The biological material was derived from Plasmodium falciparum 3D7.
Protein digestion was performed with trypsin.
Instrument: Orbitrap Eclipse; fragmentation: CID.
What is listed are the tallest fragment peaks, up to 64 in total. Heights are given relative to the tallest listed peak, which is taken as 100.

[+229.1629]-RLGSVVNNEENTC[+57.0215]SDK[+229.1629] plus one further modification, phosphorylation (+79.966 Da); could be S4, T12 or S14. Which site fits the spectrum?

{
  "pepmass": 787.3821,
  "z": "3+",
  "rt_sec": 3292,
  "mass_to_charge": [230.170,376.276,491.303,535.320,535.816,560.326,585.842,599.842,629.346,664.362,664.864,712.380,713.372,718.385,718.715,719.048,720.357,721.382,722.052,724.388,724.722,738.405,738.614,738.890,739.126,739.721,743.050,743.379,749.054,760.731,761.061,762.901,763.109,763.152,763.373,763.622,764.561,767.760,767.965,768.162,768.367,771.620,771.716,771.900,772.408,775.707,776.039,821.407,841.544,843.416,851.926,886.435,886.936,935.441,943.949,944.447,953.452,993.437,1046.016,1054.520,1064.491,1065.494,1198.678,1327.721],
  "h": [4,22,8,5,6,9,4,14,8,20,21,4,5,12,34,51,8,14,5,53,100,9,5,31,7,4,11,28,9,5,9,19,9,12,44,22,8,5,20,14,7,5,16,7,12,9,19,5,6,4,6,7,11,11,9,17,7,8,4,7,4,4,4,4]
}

The modification is located at S14, i.e. [+229.1629]-RLGSVVNNEENTC[+57.0215]S[+79.9663]DK[+229.1629]. The fragment evidence, b12^2+ at 771.900 and b13^2+ at 851.926, agrees with S14 but not with T12. A fit to b9^2+ at 599.842, b10^2+ at 664.362 and b11^2+ at 721.382 is obtained with S14 and not with S4.

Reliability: probable, 95%
Peak assignments: intact tag = 230.170, y1 = 376.276, y2 = 491.303, b8^2+ = 535.320, y3-H3PO4 = 560.326, b9^2+ = 599.842, b10^2+ = 664.362, b10^2+ 13C = 664.864, b11-H2O^2+ = 712.380, y4-H3PO4 = 720.357, b11^2+ = 721.382, b12-H2O^2+ = 762.901, b12^2+ = 771.900, b12^2+ 13C = 772.408, y5-H3PO4 = 821.407, b6 = 841.544, b13-NH3^2+ = 843.416, b13^2+ = 851.926, b14-H3PO4^2+ = 886.435, b14-H3PO4^2+ 13C = 886.936, y6-H3PO4 = 935.441, b15-H3PO4^2+ = 943.949, b15-H3PO4^2+ 13C = 944.447, y7-H3PO4 = 1064.491, y7-H3PO4 13C = 1065.494, b9 = 1198.678, b10 = 1327.721